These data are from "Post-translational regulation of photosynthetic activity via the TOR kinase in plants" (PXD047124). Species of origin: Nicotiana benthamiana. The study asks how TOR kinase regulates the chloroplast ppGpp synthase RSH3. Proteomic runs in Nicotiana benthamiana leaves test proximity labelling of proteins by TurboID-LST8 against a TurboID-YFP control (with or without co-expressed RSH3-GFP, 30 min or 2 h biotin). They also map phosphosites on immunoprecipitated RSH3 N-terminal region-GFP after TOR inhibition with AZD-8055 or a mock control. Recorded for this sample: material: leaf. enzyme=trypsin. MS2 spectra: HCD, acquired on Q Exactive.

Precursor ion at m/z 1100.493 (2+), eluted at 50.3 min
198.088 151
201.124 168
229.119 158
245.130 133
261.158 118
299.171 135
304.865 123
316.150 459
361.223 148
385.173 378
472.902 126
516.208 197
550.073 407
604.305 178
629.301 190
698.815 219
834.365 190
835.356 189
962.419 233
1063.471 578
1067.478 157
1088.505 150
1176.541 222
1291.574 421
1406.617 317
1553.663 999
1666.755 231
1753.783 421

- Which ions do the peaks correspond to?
  361.223 (y3+); 604.305 (y5+); 834.365 (y7+); 962.419 (y8+); 1063.471 (y9+); 1176.541 (y10+); 1291.574 (y11+); 1406.617 (y12+); 1553.663 (y13+); 1666.755 (y14+); 1753.783 (y15+); 316.150 (b3+); 516.208 (b5-H2O+); 629.301 (b6-H2O+); 201.124 (int(SI)); 229.119 (int(DI)); 245.130 (int(IM)); 261.158 (int(IF))

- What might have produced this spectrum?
  SDIMSIFDDLTQDDQDSVR, probability 99%

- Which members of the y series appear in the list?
  y3, y5, y7, y8, y9, y10, y11, y12, y13, y14 and y15.

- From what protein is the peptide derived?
  Serine/threonine-protein phosphatase 2A 65 kDa regulatory subunit A beta isoform (LOC104217882, A0A1U7VVT0, Nicotiana sylvestris), residues 201 to 219 (shared; other genes: 2).

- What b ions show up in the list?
  b3.

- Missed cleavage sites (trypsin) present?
  Missed sites: 0.